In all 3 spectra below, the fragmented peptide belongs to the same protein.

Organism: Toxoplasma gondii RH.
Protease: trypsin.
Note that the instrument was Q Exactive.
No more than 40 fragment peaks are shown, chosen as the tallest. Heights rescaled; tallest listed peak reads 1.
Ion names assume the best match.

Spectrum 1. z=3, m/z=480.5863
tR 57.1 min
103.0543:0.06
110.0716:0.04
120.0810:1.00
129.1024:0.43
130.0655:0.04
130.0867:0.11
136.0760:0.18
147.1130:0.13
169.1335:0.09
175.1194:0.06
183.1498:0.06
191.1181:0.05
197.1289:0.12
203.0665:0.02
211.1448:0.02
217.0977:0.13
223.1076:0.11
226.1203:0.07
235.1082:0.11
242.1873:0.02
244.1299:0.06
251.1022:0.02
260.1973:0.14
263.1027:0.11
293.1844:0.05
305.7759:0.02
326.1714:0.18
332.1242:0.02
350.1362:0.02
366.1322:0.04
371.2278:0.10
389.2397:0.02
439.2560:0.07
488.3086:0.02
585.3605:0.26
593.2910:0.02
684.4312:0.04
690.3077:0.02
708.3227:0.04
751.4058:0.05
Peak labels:
ion	m/z
y1 +K	147.1130
y2 +L	260.1973
y3 +E	389.2397
y4 +V	488.3086
y5 +P	585.3605
y5(2+)	293.1844
y6 +V	684.4312
b2 +FD	263.1027
b3 +S	350.1362
y1-H2O	129.1024
y1-NH3	130.0867
y2-H2O	242.1873
y3-H2O	371.2278
b3-H2O	332.1242
a2	235.1082
VP-CO internal	169.1335
VP internal	197.1289
DS internal	203.0665
SY-CO internal	223.1076
DK internal	244.1299
SY internal	251.1022
PVE internal	326.1714
DSY internal	366.1322
PVEL internal	439.2560
immonium F	120.0810
immonium Y	136.0760
First choice: FDSYDKVPVELK, 99%

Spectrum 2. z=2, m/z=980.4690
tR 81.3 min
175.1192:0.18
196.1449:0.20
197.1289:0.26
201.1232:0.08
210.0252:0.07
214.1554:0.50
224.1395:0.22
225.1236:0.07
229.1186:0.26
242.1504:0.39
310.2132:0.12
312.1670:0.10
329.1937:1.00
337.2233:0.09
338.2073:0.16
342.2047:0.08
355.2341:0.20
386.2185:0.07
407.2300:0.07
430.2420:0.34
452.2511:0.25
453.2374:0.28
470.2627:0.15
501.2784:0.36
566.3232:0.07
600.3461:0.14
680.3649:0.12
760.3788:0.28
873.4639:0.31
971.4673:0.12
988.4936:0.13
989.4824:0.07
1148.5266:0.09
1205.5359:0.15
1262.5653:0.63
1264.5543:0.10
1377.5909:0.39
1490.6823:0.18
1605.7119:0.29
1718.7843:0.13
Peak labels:
ion	m/z
y1 +R	175.1192
y3 +PG	329.1937
y4 +T	430.2420
y5 +A	501.2784
y6 +V	600.3461
y7 +C(cam)	760.3788
y8 +I	873.4639
y9 +D	988.4936
y10 +C(cam)	1148.5266
y11 +G	1205.5359
y12 +G	1262.5653
y13 +D	1377.5909
y14 +L	1490.6823
y15 +D	1605.7119
y16 +I	1718.7843
b2 +QL	242.1504
b3 +I	355.2341
b4 +D	470.2627
y3-NH3	312.1670
b2-H2O	224.1395
b2-NH3	225.1236
b3-H2O	337.2233
b3-NH3	338.2073
b4-H2O	452.2511
b4-NH3	453.2374
b5-NH3	566.3232
b6-H2O	680.3649
a2	214.1554
p-H2O(2+)	971.4673
ID-CO internal	201.1232
ID internal	229.1186
LID internal	342.2047
First choice: QLIDLDGGC(cam)DIC(cam)VATPGR, 99%

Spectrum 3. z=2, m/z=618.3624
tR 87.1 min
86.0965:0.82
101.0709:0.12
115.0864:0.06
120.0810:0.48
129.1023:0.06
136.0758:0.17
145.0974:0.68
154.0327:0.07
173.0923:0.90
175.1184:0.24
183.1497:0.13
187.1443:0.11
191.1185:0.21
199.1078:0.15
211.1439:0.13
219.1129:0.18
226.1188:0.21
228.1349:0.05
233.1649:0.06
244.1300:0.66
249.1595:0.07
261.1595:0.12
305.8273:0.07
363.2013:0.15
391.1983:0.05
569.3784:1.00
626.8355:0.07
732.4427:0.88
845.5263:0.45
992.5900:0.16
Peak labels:
ion	m/z
y1 +R	175.1184
y5	569.3784
y6 +Y	732.4427
y7 +L	845.5263
y8 +F	992.5900
b2 +TA	173.0923
b3 +A	244.1300
b4 +F	391.1983
b3-H2O	226.1188
a2	145.0974
a4	363.2013
PI-CO internal	183.1497
AF-CO internal	191.1185
PI internal	211.1439
AF internal	219.1129
FL-CO internal	233.1649
FL internal	261.1595
immonium L/I	86.0965
immonium F	120.0810
immonium Y	136.0758
First choice: TAAFLYPIIAR, 99%

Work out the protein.
RNA helicase (BN1205_067220, B9PMM2).

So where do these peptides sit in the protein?
FDSYDKVPVELK (206-217), TAAFLYPIIAR (281-291), QLIDLDGGCDICVATPGR (360-377).

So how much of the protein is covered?
41 of 734 residues (6%).